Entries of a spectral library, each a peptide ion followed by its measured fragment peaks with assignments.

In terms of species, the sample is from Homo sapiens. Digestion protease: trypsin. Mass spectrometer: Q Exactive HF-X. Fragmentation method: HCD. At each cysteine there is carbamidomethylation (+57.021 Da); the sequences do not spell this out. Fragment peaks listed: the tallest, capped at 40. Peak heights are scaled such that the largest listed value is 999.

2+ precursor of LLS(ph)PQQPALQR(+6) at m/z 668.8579
  225.098 [49]
  226.119 [111] <PQ internal>
  227.176 [78] <b2+>
  250.119 [48]
  278.114 [110]
  295.140 [811]
  296.197 [140] <b3-H3PO4+>
  309.198 [67] <y2+>
  328.208 [48]
  350.715 [58]
  354.178 [81] <PQQ internal>
  376.250 [66]
  394.174 [148] <b3+>
  415.222 [67]
  422.282 [63] <y3+>
  423.200 [139]
  428.039 [58]
  463.764 [53] <y8-NH3++>
  472.274 [184] <y8++>
  498.270 [75]
  506.785 [538] <y9-H3PO4++>
  508.006 [63]
  563.329 [130] <y10-H3PO4++>
  589.370 [56]
  590.373 [999] <y5+>
  619.869 [74] <prec-H3PO4++>
  622.347 [43]
  649.365 [86] <b6-H3PO4+>
  700.423 [81]
  701.408 [128] <y6-NH3+>
  718.431 [868] <y6+>
  737.375 [45]
  751.376 [42]
  828.428 [47]
  829.450 [166]
  838.416 [42]
  846.490 [173] <y7+>
  943.543 [551] <y8+>
  1012.574 [138]
  1040.557 [59]
Confidence: 99%

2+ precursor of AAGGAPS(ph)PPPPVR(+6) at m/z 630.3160
  212.103 [82]
  228.133 [65]
  229.129 [105] <a4+>
  257.124 [267] <b4+>
  264.134 [76]
  265.058 [98] <PS(ph) internal>
  276.134 [120]
  283.141 [120] <GGAP internal>
  300.132 [55]
  300.167 [202] <a5+>
  300.246 [71]
  328.162 [151] <b5+>
  334.713 [118] <y6++>
  352.162 [64]
  369.222 [65] <y7-H3PO4++>
  370.171 [65]
  383.220 [68]
  417.751 [379] <y8-H3PO4++>
  428.038 [51]
  441.209 [92]
  465.210 [48]
  466.738 [315] <y8++>
  474.313 [118] <y4+>
  508.007 [53]
  533.265 [219]
  569.264 [62]
  570.273 [75]
  571.365 [282] <y5+>
  581.788 [455]
  626.288 [69]
  668.419 [508] <y6+>
  697.328 [117]
  765.435 [585]
  834.492 [999] <y8-H3PO4+>
  834.670 [54]
  932.474 [101] <y8+>
  968.471 [93]
  1019.571 [47] <y11-H3PO4+>
  1065.517 [282]
  1162.572 [51]
Confidence: 99%

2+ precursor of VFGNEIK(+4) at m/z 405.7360
  207.113 [901]
  219.149 [319] <a2+>
  235.108 [93]
  244.092 [36]
  247.144 [40] <b2+>
  262.169 [60]
  264.222 [125] <y2+>
  280.181 [55]
  284.088 [51]
  301.114 [251] <GNE internal>
  304.130 [47]
  310.182 [132]
  313.173 [91]
  319.141 [42] <FGN internal>
  325.905 [52]
  327.079 [82]
  327.902 [50]
  328.129 [59]
  356.203 [38] <y6++>
  356.689 [51]
  409.249 [137]
  428.251 [37]
  448.182 [113] <FGNE internal>
  461.246 [38]
  478.272 [999]
  496.283 [46]
  506.266 [247]
  533.272 [38]
  563.311 [48]
  564.330 [418] <y5+>
  575.284 [40]
  576.249 [94]
  597.316 [37]
  598.322 [144]
  608.309 [43]
  625.335 [202]
  626.317 [338]
  629.301 [57]
  710.394 [37]
  711.398 [431] <y6+>
Confidence: 90%

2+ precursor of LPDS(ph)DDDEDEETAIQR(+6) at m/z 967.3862
  211.144 [96] <b2+>
  213.087 [163] <PD internal>
  309.198 [390] <y2+>
  326.172 [134] <b3+>
  377.233 [297]
  395.193 [93] <b4-H3PO4+>
  397.138 [94]
  422.281 [271] <y3+>
  493.319 [269] <y4+>
  594.366 [367] <y5+>
  610.137 [92] <PDS(ph)DD internal>
  723.230 [104] <b6+>
  723.409 [279] <y6+>
  725.164 [99] <PDS(ph)DDD internal>
  794.486 [410]
  820.434 [350]
  829.445 [126]
  852.455 [506] <y7+>
  861.855 [999] <y15-H3PO4++>
  869.429 [522]
  870.454 [224]
  886.518 [125]
  901.835 [128] <y15-H2O++>
  907.568 [148]
  909.374 [173]
  910.841 [530] <y15++>
  918.379 [925]
  918.908 [656]
  935.502 [94]
  1042.521 [124]
  1078.511 [102] <y9-H2O+>
  1096.523 [360] <y9+>
  1211.554 [354] <y10+>
  1212.576 [151]
  1326.581 [295] <y11+>
  1441.609 [190] <y12+>
  1510.628 [253] <y13-H3PO4+>
  1608.615 [105] <y13+>
  1625.648 [369] <y14-H3PO4+>
  1723.646 [106] <y14+>
Confidence: 99%